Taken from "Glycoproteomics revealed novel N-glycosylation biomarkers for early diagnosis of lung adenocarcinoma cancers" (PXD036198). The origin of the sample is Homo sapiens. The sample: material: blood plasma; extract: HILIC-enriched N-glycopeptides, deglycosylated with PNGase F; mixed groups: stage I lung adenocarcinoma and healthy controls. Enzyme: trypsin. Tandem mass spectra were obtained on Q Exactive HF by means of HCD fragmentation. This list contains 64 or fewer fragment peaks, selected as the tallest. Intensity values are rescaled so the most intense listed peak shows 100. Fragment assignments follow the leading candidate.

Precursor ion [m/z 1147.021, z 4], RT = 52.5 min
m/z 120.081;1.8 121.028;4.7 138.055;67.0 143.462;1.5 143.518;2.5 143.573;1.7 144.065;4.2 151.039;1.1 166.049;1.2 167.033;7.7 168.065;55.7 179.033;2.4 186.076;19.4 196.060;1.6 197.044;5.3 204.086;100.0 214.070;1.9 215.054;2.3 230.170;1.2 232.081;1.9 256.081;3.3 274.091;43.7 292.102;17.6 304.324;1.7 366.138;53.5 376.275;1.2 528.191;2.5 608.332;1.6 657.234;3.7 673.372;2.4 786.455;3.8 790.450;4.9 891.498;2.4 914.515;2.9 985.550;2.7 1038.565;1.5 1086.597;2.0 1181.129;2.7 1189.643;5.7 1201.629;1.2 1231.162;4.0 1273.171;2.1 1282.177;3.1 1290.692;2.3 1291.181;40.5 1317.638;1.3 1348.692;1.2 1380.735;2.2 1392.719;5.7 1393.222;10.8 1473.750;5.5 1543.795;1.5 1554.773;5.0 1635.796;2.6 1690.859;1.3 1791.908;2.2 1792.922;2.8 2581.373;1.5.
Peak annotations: 376.275: y1 +K[TMT6plex] | 673.372: b4 | 786.455: b5 +I | 914.515: b6 +Q | 985.550: b7 +A | 1086.597: b8 +T | 1380.735: b10 +FF | 1543.795: b11 +Y | 1690.859: b12 +F | 1791.908: b13 +T | 138.055: HexNAc fragment | 144.065: HexNAc fragment | 168.065: HexNAc-2H2O | 186.076: HexNAc-H2O | 204.086: HexNAc | 274.091: NeuAc-H2O | 292.102: NeuAc | 366.138: HexHexNAc | 528.191: Hex2HexNAc | 657.234: HexHexNAcNeuAc | 1189.643: Y0²⁺ | 1291.181: Y1²⁺ | 1392.719: Y2²⁺ | 1473.750: Y3²⁺ | 1554.773: Y4²⁺ | 1635.796: Y5²⁺ | 2581.373: Y1 | 120.081: immonium F | 230.170: intact tag | 1393.222: Y2²⁺ iso1 | 1792.922: b13 iso1
Best hit: [TMT6plex]-SVQEIQATFFYFTPN[Glycan:HexNAc4Hex5NeuAc2]K[TMT6plex] as its M+2 isotope (fairly high, 90%)
Mods: a TMT 6/10/11-plex tag on the N-terminus, an N-glycan of composition HexNAc4Hex5NeuAc2 on N15 and a TMT 6/10/11-plex tag on K16
Elemental formula: C191[13C]8H306N28[15N]2O91
Calculated monoisotopic mass: 4582.0448 Da
Bonds covered: 10 of 15
Measured neutral mass: 4584.055 Da (M+2 peak)